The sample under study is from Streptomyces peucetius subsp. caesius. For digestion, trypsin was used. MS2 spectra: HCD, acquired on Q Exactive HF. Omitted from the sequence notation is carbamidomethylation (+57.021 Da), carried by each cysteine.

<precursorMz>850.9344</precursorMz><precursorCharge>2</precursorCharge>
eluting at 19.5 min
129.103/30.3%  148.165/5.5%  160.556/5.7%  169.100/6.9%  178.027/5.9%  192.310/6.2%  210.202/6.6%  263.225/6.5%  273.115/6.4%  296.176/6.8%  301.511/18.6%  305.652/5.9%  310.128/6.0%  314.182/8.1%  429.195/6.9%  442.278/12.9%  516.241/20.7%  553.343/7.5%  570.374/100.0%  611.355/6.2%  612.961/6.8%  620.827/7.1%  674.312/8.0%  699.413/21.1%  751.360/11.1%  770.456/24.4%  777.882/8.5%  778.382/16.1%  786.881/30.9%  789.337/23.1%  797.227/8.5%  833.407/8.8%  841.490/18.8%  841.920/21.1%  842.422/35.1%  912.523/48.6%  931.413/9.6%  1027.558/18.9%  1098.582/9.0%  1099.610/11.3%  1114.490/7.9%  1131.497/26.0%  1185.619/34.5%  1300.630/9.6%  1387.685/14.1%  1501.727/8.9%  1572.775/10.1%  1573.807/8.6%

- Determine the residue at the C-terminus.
  Lysine, i.e. K.

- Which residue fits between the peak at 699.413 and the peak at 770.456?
  The distance between the peaks is 71.043, which fits the residue mass of alanine (A), 71.037.

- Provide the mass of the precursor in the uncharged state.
  1699.854 Da, from (m/z − 1.00728) × 2.

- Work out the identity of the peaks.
  570.37 → y(5)
699.41 → y(6) +E
770.46 → y(7) +A
841.49 → y(8) +A
912.52 → y(9) +A
1027.56 → y(10) +D
1098.58 → y(11) +A
1185.62 → y(12) +S
1300.63 → y(13) +D
1387.69 → y(14) +S
1501.73 → y(15) +N
751.36 → y(15)(2+)
1572.78 → y(16) +A
786.88 → y(16)(2+)
314.18 → b(3) +KAN
516.24 → b(5) +SD
674.31 → b(7) +SA
789.34 → b(8) +D
931.41 → b(10) +AA
1131.50 → b(12) +AE
777.88 → b(16)(2+)
129.10 → y(1)-H2O
553.34 → y(5)-NH3
778.38 → y(16)-NH3(2+)
296.18 → b(3)-H2O
841.92 → precursor-H2O(2+)
842.42 → precursor-NH3(2+)

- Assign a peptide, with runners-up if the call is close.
  - KANSDSADAAAEPGRLK (99%)

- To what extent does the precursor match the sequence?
  +3.1 ppm, based on a calculated m/z of 850.9317.

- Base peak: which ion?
  The peak at m/z 570.374 belongs to y(5), i.e. the last 5 residues (PGRLK), charge 1+.

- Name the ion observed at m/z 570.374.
  m/z 570.374 is labelled y(5), which refers to the last 5 residues (PGRLK), charge 1+.

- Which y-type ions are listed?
  y5, y6, y7, y8, y9, y10, y11, y12, y13, y14, y15 and y16.